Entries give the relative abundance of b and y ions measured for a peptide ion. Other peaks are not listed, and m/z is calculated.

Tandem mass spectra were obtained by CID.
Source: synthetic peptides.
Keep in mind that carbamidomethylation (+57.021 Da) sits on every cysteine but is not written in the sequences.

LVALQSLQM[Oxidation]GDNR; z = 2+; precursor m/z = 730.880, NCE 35
213.160 5 b2
284.197 14 b3
289.162 19 y2
397.281 12 b4
404.189 10 y3
425.198 3 y7++
461.210 26 y4
525.340 29 b5
532.743 8 y9++
589.285 31 y10++
608.246 41 y5
612.372 21 b6
624.804 53 y11++
674.338 23 y12++
736.304 10 y6
849.388 36 y7
853.514 14 b8
936.420 100 y8
1000.550 22 b9
1057.571 14 b10
1064.479 43 y9
1172.598 26 b11
1177.563 11 y10
1248.600 16 y11
1286.641 30 b12
1347.669 1 y12

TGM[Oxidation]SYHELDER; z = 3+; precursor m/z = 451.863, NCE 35
159.076 14 b2
175.119 10 y1
210.098 1 y3++
304.162 100 y2
306.112 11 b3
331.161 1 y5++
347.137 12 b6++
393.144 12 b4
399.691 30 y6++
411.658 12 b7++
419.188 14 y3
468.200 2 b8++
481.222 18 y7++
524.738 75 y8++
525.714 92 b9++
532.273 10 y4
556.207 2 b5
590.235 5 b10++
598.256 93 y9++
626.767 60 y10++
661.315 15 y5
693.266 2 b6
798.374 3 y6
822.309 1 b7
935.393 1 b8
961.437 1 y7
1048.469 1 y8
1050.420 1 b9

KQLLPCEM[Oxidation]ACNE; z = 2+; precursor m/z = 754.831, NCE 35
257.161 2 b2
262.103 2 y2
370.245 7 b3
422.134 3 y3
435.231 1 b7++
483.329 59 b4
493.171 2 y4
544.267 1 b9++
580.382 2 b5
624.283 3 b10++
640.207 3 y5
681.304 21 b11++
740.412 4 b6
769.249 1 y6
869.455 4 b7
929.280 1 y7
1016.490 5 b8
1026.333 100 y8
1087.527 6 b9
1139.417 8 y9
1247.558 5 b10
1252.501 1 y10
1361.601 1 b11
1380.559 1 y11

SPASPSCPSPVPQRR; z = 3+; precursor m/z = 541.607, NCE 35
166.114 1 y2++
175.119 1 y1
185.092 4 b2
256.129 6 b3
278.669 1 y4++
328.204 1 y5++
331.220 1 y2
343.161 9 b4
376.730 1 y6++
420.246 1 y7++
440.214 1 b5
459.279 1 y3
468.772 2 y8++
527.246 1 b6
548.788 1 y9++
556.331 1 y4
640.830 100 y11++
655.400 1 y5
684.346 52 y12++
687.277 1 b7
719.865 56 y13++
724.851 1 b14++
752.453 1 y6
768.391 1 y14++
784.329 1 b8
839.485 1 y7
871.361 1 b9
936.537 1 y8
1067.483 1 b11

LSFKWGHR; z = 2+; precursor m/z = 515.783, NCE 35
175.119 22 y1
201.123 7 b2
278.143 1 y4++
312.178 6 y2
342.190 8 y5++
348.192 4 b3
360.197 5 b6++
369.199 95 y3
415.725 65 y6++
459.241 50 y7++
476.287 12 b4
555.279 100 y4
662.366 15 b5
683.374 18 y5
719.388 5 b6
830.442 15 y6
856.446 22 b7
917.474 5 y7

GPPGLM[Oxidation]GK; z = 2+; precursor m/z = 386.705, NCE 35
147.113 2 y1
155.081 22 b2
204.134 1 y2
232.631 1 y4++
252.134 4 b3
261.141 1 y5++
309.156 6 b4
309.668 11 y6++
351.170 3 y3
358.194 8 y7++
422.240 1 b5
464.254 2 y4
521.275 10 y5
569.275 2 b6
618.328 100 y6
626.297 2 b7
715.381 1 y7

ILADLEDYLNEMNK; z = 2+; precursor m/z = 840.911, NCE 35
261.156 7 y2
298.213 4 b3
392.196 21 y3
413.239 22 b4
456.218 1 y7++
513.732 1 y8++
521.239 27 y4
526.324 21 b5
578.253 1 y9++
634.795 4 y10++
635.282 98 y5
655.366 30 b6
692.308 2 y11++
727.827 26 y12++
748.366 58 y6
770.393 31 b7
784.369 14 y13++
911.429 46 y7
933.456 39 b8
1026.456 91 y8
1046.540 49 b9
1155.499 100 y9
1160.583 18 b10
1268.583 29 y10
1289.626 29 b11
1383.610 34 y11
1420.667 17 b12
1454.647 62 y12
1534.709 11 b13
1567.731 2 y13

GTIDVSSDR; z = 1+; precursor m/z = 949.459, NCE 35
272.160 1 b3
290.146 1 y2
377.178 1 y3
387.187 2 b4
464.210 4 y4
486.256 3 b5
563.278 100 y5
573.288 1 b6
660.320 1 b7
678.305 4 y6
775.347 1 b8
791.389 2 y7
892.437 1 y8

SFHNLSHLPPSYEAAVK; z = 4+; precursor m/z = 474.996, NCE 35
147.113 5 y1
159.113 1 y3++
194.631 5 y4++
235.108 5 b2
246.181 6 y2
259.153 5 y5++
275.133 1 b7+++
300.150 1 b5++
317.218 25 y3
340.684 17 y6++
343.666 2 b6++
345.179 2 b9+++
372.167 4 b3
377.530 3 b10+++
384.200 1 y7++
388.255 100 y4
404.552 1 y11+++
406.540 21 b11+++
412.196 13 b7++
433.563 3 y12+++
460.895 14 b12+++
468.738 18 b8++
481.253 1 y9++
486.210 1 b4
503.909 42 b13+++
509.272 1 y14+++
517.264 77 b9++
517.298 77 y5
527.588 22 b14+++
537.795 2 y10++
551.267 12 b15+++
554.958 2 y15+++
565.791 6 b10++
584.290 8 b16+++
599.294 9 b5
603.981 3 y16+++
606.325 1 y11++
609.307 59 b11++
649.841 1 y12++
680.361 14 y6
686.326 1 b6
690.838 29 b12++
706.383 1 y13++
755.360 14 b13++
763.404 2 y14++
767.393 2 y7
790.878 2 b14++
823.385 1 b7
864.446 1 y8
875.931 1 b16++
905.468 1 y16++
936.469 4 b8
1033.521 1 b9
1217.606 1 b11